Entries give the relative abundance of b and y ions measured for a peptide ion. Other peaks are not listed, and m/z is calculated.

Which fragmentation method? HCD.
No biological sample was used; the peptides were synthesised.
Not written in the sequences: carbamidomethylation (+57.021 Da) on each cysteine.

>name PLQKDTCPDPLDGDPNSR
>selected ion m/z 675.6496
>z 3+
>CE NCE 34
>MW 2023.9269
Peak m/z | RelativeIntensity | Ion
--- | --- | ---
175.119 | 6 | y1
211.144 | 19 | b2
237.127 | 2 | y4^2
262.151 | 2 | y2
339.203 | 11 | b3
342.190 | 1 | b6^2
376.194 | 1 | y3
422.205 | 7 | b7^2
467.298 | 4 | b4
470.731 | 1 | b8^2
473.247 | 100 | y4
485.733 | 25 | y9^2
528.245 | 19 | b9^2
543.247 | 1 | y10^2
576.771 | 3 | b10^2
582.325 | 6 | b5
588.274 | 3 | y5
591.773 | 2 | y11^2
645.295 | 28 | y6
683.372 | 4 | b6
760.322 | 45 | y7
843.403 | 11 | b7
843.873 | 1 | y15^2
873.406 | 15 | y8
907.902 | 1 | y16^2
940.456 | 1 | b8
964.444 | 2 | y17^2
970.459 | 39 | y9
1055.483 | 13 | b9
1085.486 | 2 | y10
1182.539 | 4 | y11
1342.569 | 1 | y12

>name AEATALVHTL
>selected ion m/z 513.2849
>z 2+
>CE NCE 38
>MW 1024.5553
Peak m/z | RelativeIntensity | Ion
--- | --- | ---
132.102 | 2 | y1
201.087 | 100 | b2
233.150 | 9 | y2
272.124 | 12 | b3
291.684 | 1 | y5^2
327.203 | 1 | y6^2
370.208 | 56 | y3
373.172 | 3 | b4
377.727 | 1 | y7^2
397.214 | 1 | b8^2
413.245 | 1 | y8^2
444.209 | 1 | b5
469.277 | 9 | y4
582.361 | 6 | y5
653.398 | 6 | y6
754.446 | 3 | y7
825.483 | 4 | y8
954.525 | 1 | y9

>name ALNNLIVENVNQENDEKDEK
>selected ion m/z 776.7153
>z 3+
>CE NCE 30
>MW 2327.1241
Peak m/z | RelativeIntensity | Ion
--- | --- | ---
147.113 | 17 | y1
185.128 | 42 | b2
276.155 | 24 | y2
299.171 | 21 | b3
391.182 | 26 | y3
413.214 | 33 | b4
519.277 | 17 | y4
526.298 | 45 | b5
624.771 | 11 | y10^2
639.382 | 6 | b6
648.320 | 20 | y5
674.305 | 9 | y11^2
731.326 | 31 | y12^2
763.347 | 14 | y6
795.848 | 33 | y13^2
845.382 | 100 | y14^2
877.390 | 21 | y7
901.924 | 95 | y15^2
958.466 | 24 | y16^2
1006.432 | 19 | y8
1015.487 | 14 | y17^2
1072.509 | 16 | y18^2
1134.491 | 11 | y9
1248.534 | 46 | y10
1347.602 | 6 | y11
1461.645 | 12 | y12
1590.688 | 14 | y13
1689.756 | 9 | y14